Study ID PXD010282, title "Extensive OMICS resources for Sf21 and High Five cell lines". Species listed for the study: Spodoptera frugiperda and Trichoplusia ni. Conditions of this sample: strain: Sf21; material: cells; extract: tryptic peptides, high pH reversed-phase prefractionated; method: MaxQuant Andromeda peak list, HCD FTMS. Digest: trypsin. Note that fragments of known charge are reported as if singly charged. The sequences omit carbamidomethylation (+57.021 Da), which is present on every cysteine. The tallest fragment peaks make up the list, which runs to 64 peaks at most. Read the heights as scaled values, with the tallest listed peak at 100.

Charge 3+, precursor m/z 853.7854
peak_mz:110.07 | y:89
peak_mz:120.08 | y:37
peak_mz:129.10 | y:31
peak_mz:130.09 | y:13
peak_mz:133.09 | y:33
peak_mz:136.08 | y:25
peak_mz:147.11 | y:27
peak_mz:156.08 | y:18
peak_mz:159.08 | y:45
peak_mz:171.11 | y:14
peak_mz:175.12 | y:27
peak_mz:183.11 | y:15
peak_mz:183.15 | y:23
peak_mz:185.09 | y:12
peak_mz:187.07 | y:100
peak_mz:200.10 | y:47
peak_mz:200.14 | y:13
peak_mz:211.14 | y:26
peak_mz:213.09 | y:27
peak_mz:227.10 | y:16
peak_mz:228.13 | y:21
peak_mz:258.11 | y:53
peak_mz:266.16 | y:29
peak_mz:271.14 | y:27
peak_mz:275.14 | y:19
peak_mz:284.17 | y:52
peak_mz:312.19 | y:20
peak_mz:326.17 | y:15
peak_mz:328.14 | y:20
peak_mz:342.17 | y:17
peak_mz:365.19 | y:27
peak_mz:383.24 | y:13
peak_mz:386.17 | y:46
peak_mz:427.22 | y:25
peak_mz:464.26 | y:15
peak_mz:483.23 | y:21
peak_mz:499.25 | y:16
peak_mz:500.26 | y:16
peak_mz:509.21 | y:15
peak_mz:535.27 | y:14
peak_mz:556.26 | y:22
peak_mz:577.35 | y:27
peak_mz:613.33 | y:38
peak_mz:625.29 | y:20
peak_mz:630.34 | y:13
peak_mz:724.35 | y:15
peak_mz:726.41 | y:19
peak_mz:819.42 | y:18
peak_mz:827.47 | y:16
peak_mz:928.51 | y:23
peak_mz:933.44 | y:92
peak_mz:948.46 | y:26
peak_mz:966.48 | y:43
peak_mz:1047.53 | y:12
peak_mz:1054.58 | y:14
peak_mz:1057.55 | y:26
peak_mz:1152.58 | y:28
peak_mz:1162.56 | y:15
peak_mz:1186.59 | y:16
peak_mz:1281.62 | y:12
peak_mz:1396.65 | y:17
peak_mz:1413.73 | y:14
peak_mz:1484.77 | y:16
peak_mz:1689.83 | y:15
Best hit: DAAQIVINHIANLEETTITEVHK
Assignment confidence: 99%
Theoretical neutral mass: 2558.3340 Da
Share of listed intensity explained: 45%
Bonds covered: 15 of 22
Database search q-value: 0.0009
Protein: GPN-loop GTPase 2 (SFRICE_000825, A0A2H1V2B9)
Protein positions: 333-355
Taxon: Spodoptera frugiperda
Residues the ladder does not order: D1-A2, V6-I10, N12-L13, T19-E20
Interpreted peaks: 110.07 = immonium H | 129.10 = y1-H2O | 130.09 = y1-NH3 | 147.11 = y1 | 159.08 = a2 | 187.07 = b2 | 258.11 = b3 | 266.16 = y2-H2O | 271.14 = int(AAQ) | 284.17 = y2 | 365.19 = int(INH) | 383.24 = y3 | 386.17 = b4 | 464.26 = int(VINH) | 499.25 = b5 | 613.33 = y5 | 726.41 = y6 | 827.47 = y7 | 928.51 = y8 | 1057.55 = y9 | 1186.59 = y10 | 1413.73 = y12 | 1484.77 = y13